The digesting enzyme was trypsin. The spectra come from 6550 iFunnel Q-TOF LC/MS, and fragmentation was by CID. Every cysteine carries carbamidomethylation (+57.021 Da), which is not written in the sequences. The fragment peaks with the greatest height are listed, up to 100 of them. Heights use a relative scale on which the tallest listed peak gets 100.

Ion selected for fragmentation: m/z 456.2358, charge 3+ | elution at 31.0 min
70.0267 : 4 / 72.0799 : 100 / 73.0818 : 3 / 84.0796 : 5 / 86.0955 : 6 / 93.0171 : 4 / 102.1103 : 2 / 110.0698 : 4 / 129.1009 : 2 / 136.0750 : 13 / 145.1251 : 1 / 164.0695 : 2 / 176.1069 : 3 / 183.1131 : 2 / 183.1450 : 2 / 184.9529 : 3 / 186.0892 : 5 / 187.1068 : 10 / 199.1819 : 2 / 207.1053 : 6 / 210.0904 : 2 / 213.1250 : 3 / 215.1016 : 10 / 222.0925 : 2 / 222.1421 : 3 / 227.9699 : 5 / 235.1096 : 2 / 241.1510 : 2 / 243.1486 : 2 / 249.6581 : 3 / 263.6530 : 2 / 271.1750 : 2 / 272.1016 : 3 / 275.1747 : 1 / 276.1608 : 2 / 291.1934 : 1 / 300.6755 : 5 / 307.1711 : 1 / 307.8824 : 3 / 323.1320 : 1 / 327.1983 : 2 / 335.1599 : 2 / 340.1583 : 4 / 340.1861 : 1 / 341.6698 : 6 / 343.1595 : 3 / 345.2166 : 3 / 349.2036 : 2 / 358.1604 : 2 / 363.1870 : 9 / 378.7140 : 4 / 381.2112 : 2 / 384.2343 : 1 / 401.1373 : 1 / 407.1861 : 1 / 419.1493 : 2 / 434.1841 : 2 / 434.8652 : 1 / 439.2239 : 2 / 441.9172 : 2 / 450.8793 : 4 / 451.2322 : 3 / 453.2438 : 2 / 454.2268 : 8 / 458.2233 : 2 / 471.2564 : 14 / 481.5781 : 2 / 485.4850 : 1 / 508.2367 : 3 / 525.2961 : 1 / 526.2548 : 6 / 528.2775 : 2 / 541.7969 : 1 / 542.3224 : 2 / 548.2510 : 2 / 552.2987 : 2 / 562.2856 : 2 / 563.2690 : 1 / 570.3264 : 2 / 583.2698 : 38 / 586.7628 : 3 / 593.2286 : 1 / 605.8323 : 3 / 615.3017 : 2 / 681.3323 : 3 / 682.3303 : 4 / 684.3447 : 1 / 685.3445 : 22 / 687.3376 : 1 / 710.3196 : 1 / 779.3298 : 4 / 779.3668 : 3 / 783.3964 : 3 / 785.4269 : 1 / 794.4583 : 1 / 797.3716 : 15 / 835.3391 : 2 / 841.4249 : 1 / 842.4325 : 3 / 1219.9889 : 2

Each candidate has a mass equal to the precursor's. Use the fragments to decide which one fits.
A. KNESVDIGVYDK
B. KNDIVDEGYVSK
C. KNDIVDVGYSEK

The answer is C, KNDIVDVGYSEK.

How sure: 0.99
Identified fragments: 72.0799 immonium V, 73.0818 immonium V+i, 84.0796 immonium K-17, 86.0955 immonium L/I, 129.1009 y(1)-18, 136.0750 immonium Y, 187.1068 int VD-28, 215.1016 int VD, 243.1486 b(2), 276.1608 y(2), 340.1583 b(3)-18, 341.6698 y(6)(2+), 343.1595 int NDI, 363.1870 y(3), 453.2438 b(4)-18, 454.2268 b(4)-17, 471.2564 b(4), 508.2367 y(4)-18, 526.2548 y(4), 570.3264 b(5), 583.2698 y(5), 682.3303 y(6), 685.3445 b(6), 779.3668 y(7)-18, 797.3716 y(7), 841.4249 b(8)